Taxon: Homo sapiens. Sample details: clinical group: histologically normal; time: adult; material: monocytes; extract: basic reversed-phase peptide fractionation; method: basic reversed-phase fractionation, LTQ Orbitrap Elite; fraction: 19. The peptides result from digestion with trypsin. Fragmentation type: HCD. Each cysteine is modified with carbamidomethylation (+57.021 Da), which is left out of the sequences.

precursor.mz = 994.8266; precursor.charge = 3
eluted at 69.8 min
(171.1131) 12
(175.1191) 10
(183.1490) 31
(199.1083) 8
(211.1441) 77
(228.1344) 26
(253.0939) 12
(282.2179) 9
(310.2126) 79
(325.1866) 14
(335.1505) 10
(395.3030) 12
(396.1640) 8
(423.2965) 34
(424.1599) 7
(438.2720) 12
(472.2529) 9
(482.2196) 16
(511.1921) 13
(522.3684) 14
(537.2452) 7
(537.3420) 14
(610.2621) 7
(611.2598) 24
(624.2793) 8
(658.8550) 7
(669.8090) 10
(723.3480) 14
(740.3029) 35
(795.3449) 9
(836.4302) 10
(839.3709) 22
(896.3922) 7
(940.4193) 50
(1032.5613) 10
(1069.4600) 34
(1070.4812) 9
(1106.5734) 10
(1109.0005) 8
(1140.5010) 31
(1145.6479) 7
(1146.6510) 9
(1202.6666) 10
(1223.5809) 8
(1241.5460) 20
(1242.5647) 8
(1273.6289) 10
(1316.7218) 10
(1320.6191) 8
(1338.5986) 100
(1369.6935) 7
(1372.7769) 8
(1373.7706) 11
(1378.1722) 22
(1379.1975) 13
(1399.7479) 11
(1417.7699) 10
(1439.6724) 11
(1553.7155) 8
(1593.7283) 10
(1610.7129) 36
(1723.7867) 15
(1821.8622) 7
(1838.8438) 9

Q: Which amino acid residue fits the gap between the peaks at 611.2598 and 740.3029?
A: The separation is 129.0431, consistent with glutamate (E) at residue mass 129.0426.

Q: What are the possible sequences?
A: [Carbamyl]-AIPLVLVSGNHDIGNTPTAETVEEFCR
How sure: 99%

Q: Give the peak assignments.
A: {"171.1131": "internal-IG", "175.1191": "y1", "183.1490": "internal-IP-CO", "199.1083": "internal-TP", "211.1441": "internal-IP", "228.1344": "b2", "253.0939": "internal-HD", "310.2126": "internal-PLV", "325.1866": "b3", "335.1505": "y2", "396.1640": "internal-SGNH", "423.2965": "internal-IPLV", "424.1599": "internal-GNHD", "438.2720": "b4", "482.2196": "y3", "522.3684": "internal-PLVLV", "537.3420": "b5", "611.2598": "y4", "669.8090": "y11(2+)", "740.3029": "y5", "839.3709": "y6", "940.4193": "y7", "1069.4600": "y8", "1140.5010": "y9", "1223.5809": "y22(2+)", "1241.5460": "y10", "1338.5986": "y11", "1372.7769": "b13", "1373.7706": "b13 iso1", "1378.1722": "y25(2+)", "1610.7129": "y14", "1723.7867": "y15", "1838.8438": "y16"}

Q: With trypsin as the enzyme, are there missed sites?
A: Zero missed sites.

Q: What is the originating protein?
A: Serine/threonine-protein phosphatase CPPED1 (CPPED1, Q9BRF8), residues 118 to 144.

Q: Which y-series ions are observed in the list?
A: y1, y2, y3, y4, y5, y6, y7, y8, y9, y10, y11, y14, y15, y16, y22 and y25.

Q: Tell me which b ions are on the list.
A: b2, b3, b4, b5 and b13.